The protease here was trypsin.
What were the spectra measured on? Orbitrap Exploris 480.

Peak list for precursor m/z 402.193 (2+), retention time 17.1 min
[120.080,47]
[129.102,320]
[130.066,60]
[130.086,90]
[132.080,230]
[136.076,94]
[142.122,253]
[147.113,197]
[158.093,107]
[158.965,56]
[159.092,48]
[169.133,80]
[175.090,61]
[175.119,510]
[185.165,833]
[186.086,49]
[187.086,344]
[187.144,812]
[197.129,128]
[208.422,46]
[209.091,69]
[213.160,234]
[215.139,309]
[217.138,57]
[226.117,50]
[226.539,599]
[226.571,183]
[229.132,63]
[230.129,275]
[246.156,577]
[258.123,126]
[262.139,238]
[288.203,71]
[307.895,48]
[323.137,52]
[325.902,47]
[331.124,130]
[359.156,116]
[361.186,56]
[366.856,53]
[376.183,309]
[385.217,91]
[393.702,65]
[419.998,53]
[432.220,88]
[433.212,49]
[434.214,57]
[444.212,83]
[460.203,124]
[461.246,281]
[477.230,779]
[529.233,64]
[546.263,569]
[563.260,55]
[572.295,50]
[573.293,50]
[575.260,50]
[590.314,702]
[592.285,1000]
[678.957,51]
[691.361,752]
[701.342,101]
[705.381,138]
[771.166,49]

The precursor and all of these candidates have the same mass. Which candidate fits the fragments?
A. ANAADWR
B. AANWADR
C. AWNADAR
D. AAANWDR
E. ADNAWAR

C, peptide AWNADAR.

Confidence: confident, 99%
Ion assignments:
ion	m/z
y1+	175.119
y2+	246.156
y3+	361.186
y4+	432.220
y5+	546.263
b2+	258.123
y1-NH3+	158.093
y2-NH3+	229.132
y5-NH3+	529.233
a2+	230.129
imm W	159.092